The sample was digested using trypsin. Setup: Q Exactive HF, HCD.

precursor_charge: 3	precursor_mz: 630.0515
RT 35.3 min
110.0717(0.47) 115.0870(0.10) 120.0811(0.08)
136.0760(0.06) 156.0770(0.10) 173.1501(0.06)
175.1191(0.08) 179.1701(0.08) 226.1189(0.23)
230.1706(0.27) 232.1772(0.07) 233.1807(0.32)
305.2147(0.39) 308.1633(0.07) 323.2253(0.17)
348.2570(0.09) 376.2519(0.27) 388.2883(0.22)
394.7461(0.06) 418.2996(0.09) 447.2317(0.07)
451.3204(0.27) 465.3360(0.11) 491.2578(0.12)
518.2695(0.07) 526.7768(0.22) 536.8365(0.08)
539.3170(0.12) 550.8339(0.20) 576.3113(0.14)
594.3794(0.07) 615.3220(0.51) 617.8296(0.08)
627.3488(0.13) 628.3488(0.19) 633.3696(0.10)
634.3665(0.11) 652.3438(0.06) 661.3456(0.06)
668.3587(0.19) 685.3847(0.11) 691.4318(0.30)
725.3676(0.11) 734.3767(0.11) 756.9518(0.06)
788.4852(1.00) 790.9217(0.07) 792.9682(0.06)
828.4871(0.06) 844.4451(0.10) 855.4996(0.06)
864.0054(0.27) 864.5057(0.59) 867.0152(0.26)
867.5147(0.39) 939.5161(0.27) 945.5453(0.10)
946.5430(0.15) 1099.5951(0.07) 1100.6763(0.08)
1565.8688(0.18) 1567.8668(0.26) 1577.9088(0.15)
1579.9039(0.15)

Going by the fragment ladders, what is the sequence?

The precursor at m/z 630.0515, charge 3+, has a neutral mass of 1887.133 Da.

y ions: C-terminus first, starting mass water plus a proton (19.018):
y1 451.3204: +432.3026 = K(+304.21)
y2 594.3794: +143.0590 = E(+14.02)
y3 691.4318: +97.0524 = P
y4 788.4852: +97.0534 = P
Beyond the last y ion, up to the whole peptide (MH+): 1099.65 = a gap of unknown composition

b series, read from the N-terminus, beginning at a proton (1.007):
b1 376.2519: +375.2446 = A with the terminal +304.21
b2 539.3170: +163.0651 = Y
b3 668.3587: +129.0417 = E

The complement of y 788.4852 lies 432.30 from b 668.3587: K(+304.21)

With a calculated mass of 1887.129 Da, (tmtpro)-AYEK(tmtpro)PPE(me)K(tmtpro) is the matched peptide.

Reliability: 90%
Assignments:
136.0760,Y immonium
305.2147,tag ion
348.2570,a1
376.2519,b1
394.7461,y4++
451.3204,y1
539.3170,b2
550.8339,b4++
594.3794,y2
668.3587,b3
691.4318,y3
756.9518,y7++
788.4852,y4